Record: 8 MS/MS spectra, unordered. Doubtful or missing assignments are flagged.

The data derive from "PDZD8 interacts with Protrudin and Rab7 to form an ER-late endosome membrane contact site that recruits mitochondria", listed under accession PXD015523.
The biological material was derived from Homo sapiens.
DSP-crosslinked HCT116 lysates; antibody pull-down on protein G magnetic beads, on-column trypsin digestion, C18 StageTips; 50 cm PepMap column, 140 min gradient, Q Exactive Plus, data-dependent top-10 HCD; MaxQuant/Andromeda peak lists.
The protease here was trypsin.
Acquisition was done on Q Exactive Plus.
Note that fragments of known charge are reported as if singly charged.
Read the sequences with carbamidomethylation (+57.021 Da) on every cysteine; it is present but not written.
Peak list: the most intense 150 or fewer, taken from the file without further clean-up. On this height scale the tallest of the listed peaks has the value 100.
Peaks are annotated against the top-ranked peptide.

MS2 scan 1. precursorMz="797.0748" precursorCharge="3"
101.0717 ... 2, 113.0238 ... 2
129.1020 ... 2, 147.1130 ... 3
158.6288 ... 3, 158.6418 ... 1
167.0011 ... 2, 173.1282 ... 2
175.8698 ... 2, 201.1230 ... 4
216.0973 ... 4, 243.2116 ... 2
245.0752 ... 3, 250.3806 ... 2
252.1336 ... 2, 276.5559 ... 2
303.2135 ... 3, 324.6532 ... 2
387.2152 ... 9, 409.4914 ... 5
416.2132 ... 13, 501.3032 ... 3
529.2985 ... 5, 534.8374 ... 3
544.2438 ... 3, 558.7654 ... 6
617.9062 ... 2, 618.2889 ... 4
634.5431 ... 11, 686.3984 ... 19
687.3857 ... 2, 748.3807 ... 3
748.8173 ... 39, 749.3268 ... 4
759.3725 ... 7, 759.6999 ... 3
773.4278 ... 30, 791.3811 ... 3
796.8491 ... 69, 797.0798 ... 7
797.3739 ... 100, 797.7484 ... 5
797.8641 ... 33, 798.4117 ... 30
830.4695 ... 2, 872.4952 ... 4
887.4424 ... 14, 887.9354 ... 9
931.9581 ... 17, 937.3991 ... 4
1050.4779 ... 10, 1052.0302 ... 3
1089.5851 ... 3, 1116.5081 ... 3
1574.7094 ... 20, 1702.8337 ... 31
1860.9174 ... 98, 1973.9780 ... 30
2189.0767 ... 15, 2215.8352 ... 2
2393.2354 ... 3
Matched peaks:
  303.21 y(2) +KR
  686.40 y(7)
  773.43 y(8) +S
  387.22 y(8)++
  872.50 y(9) +V
  1702.83 y(16)
  887.44 y(17)++ +A
  1860.92 y(18) +S
  1973.98 y(19) +I
  2189.08 y(21) +SQ
  201.12 b(2) +LS
  416.21 b(4) +SQ
  529.30 b(5) +I
  759.37 b(14)++
  173.13 a(2)
  501.30 a(5)
  216.10 internal-SQ
  101.07 Imm-Q
Proposed peptides:
1) LSSQISAGEEKWNSVSPASAGKR (prob. 0.90)
Elemental formula: C101H165N31O36 | Precursor error: -0.3 ppm | Bonds covered: 9 of 22

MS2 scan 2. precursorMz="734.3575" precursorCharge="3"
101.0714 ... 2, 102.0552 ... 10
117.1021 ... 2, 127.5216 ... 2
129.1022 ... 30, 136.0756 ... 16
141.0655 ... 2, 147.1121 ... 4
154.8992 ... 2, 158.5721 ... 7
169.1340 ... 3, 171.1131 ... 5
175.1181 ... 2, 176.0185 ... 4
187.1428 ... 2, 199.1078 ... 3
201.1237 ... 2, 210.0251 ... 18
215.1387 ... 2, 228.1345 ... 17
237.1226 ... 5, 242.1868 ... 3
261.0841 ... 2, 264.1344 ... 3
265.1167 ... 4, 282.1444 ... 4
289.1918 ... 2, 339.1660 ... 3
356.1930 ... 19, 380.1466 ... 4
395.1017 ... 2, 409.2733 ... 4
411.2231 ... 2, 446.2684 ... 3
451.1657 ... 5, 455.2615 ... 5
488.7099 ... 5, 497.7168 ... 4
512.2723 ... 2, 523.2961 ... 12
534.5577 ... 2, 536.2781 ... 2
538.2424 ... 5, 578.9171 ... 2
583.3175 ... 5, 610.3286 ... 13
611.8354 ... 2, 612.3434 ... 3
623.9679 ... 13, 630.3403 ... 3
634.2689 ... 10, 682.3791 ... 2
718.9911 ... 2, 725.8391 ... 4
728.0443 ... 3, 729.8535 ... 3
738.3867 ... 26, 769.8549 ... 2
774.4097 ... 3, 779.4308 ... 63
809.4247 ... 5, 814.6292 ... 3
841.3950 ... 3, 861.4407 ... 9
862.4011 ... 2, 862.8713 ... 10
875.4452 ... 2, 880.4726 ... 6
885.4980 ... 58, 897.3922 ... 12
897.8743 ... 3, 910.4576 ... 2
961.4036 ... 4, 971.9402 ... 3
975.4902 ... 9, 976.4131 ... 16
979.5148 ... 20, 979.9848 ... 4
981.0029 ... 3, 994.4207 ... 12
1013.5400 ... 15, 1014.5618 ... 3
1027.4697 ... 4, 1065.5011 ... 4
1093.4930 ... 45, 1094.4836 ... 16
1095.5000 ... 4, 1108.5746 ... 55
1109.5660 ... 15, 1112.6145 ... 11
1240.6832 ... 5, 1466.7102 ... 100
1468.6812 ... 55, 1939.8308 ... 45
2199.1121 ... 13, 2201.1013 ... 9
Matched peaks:
  175.12 y(1) +R
  523.30 y(5)
  610.33 y(6) +S
  738.39 y(8) +GA
  809.42 y(9) +A
  1108.57 y(12) +PTT
  994.42 b(7)
  497.72 b(7)++
  1093.49 b(8) +V
  976.41 b(7)-H2O
  488.71 b(7)-H2O++
  538.24 b(8)-H2O++
  1065.50 a(8)
  339.17 internal-SPGP
  102.06 Imm-E
  136.08 Imm-Y
Proposed peptides:
1) RYWEEETVPTTAGASPGPPR (prob. 0.90)
Elemental formula: C97H145N27O32 | Precursor error: -1.9 ppm | Bonds covered: 7 of 19

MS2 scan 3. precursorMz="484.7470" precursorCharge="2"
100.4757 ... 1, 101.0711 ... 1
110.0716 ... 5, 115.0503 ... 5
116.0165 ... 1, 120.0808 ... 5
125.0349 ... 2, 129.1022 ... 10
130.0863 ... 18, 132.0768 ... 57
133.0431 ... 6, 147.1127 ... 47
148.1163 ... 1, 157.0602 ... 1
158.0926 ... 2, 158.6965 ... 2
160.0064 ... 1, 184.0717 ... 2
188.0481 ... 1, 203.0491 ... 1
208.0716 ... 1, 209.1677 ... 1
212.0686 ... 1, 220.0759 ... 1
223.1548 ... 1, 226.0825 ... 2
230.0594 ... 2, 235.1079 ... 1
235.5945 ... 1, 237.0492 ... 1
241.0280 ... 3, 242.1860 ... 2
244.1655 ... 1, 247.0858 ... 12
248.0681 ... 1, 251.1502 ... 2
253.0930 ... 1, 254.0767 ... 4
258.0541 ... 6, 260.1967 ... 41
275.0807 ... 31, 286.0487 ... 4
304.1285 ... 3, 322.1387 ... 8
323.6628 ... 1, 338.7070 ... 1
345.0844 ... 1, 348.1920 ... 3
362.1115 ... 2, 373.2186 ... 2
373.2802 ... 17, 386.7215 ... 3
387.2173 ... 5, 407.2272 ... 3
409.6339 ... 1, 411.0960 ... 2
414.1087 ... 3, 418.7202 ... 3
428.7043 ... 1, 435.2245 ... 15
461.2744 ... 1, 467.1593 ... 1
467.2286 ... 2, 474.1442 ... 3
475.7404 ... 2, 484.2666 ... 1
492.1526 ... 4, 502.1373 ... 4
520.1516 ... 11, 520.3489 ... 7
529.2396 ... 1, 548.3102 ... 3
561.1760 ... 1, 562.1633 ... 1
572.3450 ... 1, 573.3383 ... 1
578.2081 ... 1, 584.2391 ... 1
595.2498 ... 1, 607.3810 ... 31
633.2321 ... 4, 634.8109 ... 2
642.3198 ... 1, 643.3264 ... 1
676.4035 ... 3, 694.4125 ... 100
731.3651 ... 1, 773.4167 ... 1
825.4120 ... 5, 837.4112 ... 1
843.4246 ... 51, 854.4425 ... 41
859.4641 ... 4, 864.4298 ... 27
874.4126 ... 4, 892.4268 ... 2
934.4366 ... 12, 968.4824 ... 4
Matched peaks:
  147.11 y(1) +K
  260.20 y(2) +I
  373.28 y(3) +L
  520.35 y(4) +F
  607.38 y(5) +S
  694.41 y(6) +S
  854.44 y(7) +C
  275.08 b(2) +NC
  362.11 b(3) +S
  129.10 y(1)-H2O
  130.09 y(1)-NH3
  242.19 y(2)-H2O
  676.40 y(6)-H2O
  338.71 y(6)-H2O++
  837.41 y(7)-NH3
  418.72 y(7)-H2O++
  258.05 b(2)-NH3
  345.08 b(3)-NH3
  578.21 b(5)-H2O
  247.09 a(2)
  475.74 p-H2O++
  968.48 p
  220.08 internal-CS-CO
  230.06 internal-CS-H2O
  235.11 internal-SF
  248.07 internal-CS
  304.13 internal-SSF-H2O
  322.14 internal-SSF
  348.19 internal-SFL
  435.22 internal-SSFL
  461.27 internal-SFLI
  120.08 Imm-F
  133.04 Imm-C(cam)
  148.12 y(1) isotope
Proposed peptides:
1) NCSSFLIK (prob. 0.99)
Elemental formula: C42H69N11O13S | Precursor error: -0.3 ppm | Bonds covered: 7 of 7

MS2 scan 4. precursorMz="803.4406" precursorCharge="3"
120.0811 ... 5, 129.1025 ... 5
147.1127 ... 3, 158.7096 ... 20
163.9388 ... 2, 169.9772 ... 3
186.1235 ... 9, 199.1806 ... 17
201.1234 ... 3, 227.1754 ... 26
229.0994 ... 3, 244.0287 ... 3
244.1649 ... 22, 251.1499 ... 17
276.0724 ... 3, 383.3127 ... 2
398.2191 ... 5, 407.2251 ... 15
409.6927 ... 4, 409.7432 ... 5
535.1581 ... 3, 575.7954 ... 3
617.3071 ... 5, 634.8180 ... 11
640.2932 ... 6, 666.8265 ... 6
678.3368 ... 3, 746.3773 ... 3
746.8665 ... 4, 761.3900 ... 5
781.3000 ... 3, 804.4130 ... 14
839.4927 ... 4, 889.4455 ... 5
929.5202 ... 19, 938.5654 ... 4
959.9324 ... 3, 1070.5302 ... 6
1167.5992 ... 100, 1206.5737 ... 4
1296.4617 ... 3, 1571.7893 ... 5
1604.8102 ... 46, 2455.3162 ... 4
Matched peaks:
  147.11 y(1) +K
  244.16 y(2) +P
  407.23 y(3) +Y
  398.22 y(6)++ +QFL
  1070.53 y(9) +TSS
  1167.60 y(10) +P
  634.82 y(11)++ +T
  227.18 b(2) +LI
  839.49 b(8)
  938.57 b(9) +V
  129.10 y(1)-H2O
  575.80 y(10)-NH3++
  199.18 a(2)
  201.12 internal-VT
  120.08 Imm-F
Proposed peptides:
1) LIIQSNGLVTTTPTSSQFLYPK (prob. 0.90)
Elemental formula: C110H178N26O34 | Precursor error: +0.0 ppm | Bonds covered: 10 of 21

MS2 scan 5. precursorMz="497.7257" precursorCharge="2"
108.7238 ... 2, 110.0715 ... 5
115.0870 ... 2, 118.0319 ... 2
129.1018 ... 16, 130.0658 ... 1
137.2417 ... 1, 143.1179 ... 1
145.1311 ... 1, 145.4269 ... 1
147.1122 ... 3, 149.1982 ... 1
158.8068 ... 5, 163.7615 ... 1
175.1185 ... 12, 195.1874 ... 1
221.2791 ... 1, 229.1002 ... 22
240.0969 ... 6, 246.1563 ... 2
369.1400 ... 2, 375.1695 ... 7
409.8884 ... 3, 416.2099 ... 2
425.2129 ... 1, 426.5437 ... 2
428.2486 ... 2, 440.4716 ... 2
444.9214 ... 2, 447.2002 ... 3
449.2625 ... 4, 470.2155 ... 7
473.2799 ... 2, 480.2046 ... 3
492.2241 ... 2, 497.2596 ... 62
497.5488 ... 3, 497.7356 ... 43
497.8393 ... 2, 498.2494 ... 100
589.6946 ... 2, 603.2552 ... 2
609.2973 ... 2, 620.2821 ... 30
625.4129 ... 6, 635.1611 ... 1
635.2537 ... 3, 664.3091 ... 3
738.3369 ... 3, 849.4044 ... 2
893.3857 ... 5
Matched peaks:
  175.12 y(1) +R
  620.28 y(5)
  893.39 y(7) +CL
  447.20 y(7)++
  375.17 b(3) +TCL
  603.26 y(5)-NH3
Proposed peptides:
1) TCLICGDR (prob. 0.60)

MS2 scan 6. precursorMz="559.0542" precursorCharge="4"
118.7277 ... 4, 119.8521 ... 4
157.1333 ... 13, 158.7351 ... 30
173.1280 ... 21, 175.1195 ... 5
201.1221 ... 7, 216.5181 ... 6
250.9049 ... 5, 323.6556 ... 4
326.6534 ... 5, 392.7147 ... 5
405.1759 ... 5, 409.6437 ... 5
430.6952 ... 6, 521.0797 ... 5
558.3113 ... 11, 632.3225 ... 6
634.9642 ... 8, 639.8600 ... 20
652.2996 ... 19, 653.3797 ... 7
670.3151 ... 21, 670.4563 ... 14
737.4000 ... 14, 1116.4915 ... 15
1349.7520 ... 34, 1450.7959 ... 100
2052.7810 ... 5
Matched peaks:
  175.12 y(1) +R
  670.46 y(6)
  639.86 y(11)++
  1349.75 y(12) +A
  1450.80 y(13) +T
  670.32 b(6)
  652.30 b(6)-H2O
  326.65 b(6)-H2O++
  173.13 internal-SI-CO
  201.12 internal-SI
Proposed peptides:
1) KNDPQSITADDLHQLLVVAR (prob. 0.90)
Elemental formula: C96H161N29O32 | Precursor error: +0.6 ppm | Bonds covered: 6 of 19

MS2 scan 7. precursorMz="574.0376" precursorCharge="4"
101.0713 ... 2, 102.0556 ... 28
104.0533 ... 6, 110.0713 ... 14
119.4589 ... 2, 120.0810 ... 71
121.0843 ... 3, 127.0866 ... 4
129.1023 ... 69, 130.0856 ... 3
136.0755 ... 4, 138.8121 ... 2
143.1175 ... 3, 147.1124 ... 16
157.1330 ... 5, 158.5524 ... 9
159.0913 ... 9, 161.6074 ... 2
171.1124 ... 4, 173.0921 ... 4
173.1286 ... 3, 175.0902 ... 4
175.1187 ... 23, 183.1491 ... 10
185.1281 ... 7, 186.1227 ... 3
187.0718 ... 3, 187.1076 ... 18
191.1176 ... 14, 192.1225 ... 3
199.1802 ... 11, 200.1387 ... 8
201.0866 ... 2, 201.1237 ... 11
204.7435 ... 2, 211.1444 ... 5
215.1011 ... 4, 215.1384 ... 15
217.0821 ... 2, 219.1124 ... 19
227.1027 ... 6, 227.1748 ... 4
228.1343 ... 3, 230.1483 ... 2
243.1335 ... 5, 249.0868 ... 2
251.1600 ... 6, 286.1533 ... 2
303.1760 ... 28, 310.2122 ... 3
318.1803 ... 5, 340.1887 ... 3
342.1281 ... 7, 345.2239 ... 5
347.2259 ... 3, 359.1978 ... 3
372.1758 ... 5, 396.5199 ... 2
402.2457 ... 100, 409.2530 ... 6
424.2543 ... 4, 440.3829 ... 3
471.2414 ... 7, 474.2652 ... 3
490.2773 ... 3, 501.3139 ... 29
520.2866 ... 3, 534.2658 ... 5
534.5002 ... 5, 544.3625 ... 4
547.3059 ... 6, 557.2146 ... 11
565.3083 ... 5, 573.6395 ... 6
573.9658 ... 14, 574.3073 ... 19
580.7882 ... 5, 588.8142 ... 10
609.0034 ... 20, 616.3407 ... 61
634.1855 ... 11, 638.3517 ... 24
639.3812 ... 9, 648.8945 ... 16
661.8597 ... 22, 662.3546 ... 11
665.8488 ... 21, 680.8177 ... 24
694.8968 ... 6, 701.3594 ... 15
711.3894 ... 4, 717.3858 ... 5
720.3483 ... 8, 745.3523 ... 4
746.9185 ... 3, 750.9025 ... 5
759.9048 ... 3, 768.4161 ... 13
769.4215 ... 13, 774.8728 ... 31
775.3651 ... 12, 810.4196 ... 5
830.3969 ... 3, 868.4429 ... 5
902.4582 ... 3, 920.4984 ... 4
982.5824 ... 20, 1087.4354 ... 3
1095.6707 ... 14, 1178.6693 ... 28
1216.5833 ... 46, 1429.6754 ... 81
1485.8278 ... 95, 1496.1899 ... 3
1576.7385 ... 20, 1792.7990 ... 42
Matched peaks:
  175.12 y(1) +R
  303.18 y(2) +Q
  402.25 y(3) +V
  501.31 y(4) +V
  251.16 y(4)++
  616.34 y(5) +D
  717.39 y(6) +T
  359.20 y(6)++
  215.14 b(2) +IT
  1429.68 b(12)
  1576.74 b(13) +F
  1792.80 b(15) +TD
  286.15 y(2)-NH3
  830.40 b(14)-H2O++
  101.07 Imm-Q
  102.06 Imm-E
  110.07 Imm-H
  120.08 Imm-F
  121.08 Imm-F isotope
Proposed peptides:
1) ITKDVICFHAEDFTDVVQR (prob. 0.90)
Elemental formula: C101H157N27O32S | Precursor error: +0.2 ppm | Bonds covered: 8 of 18

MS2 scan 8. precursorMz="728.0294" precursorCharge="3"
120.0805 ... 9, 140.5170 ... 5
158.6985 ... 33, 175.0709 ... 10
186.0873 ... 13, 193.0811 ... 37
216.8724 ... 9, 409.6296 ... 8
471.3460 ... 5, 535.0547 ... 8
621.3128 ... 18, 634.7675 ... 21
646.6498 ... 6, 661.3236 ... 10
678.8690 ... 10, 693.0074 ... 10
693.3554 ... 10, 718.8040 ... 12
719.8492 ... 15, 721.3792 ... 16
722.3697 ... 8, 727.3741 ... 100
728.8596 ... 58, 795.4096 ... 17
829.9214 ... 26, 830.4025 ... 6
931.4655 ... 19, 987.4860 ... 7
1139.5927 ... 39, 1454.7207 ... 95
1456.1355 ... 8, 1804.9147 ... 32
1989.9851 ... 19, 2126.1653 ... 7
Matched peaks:
  193.08 y(2) +SS
  795.41 b(14)++
  1804.91 b(16) +SQ
  931.47 b(17)++ +G
  1989.99 b(18) +Q
  175.07 y(2)-H2O
  829.92 b(15)-H2O++
  830.40 b(15)-NH3++
  120.08 Imm-F
Proposed peptides:
1) QTRPILKEQSSSSFSQGQSS (prob. 0.60)